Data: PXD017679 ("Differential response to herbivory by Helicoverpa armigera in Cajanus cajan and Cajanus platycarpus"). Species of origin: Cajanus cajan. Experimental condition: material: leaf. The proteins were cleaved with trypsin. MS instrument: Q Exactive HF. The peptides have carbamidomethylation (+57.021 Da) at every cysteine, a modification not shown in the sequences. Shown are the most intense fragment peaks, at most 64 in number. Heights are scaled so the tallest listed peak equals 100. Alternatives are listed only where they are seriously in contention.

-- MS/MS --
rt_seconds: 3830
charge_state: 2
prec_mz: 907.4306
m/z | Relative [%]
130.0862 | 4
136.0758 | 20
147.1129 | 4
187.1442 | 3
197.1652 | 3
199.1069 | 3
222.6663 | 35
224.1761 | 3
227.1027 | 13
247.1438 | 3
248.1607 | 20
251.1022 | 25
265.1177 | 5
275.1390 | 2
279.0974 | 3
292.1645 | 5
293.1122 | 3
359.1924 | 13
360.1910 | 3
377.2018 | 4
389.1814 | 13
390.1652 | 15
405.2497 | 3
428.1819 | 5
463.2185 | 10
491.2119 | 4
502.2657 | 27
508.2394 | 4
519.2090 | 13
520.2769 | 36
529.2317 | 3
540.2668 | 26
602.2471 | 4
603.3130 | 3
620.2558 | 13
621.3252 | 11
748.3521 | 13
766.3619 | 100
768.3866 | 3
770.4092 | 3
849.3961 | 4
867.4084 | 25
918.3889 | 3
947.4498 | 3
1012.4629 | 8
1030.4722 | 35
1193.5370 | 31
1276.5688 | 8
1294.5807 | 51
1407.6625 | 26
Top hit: no confident match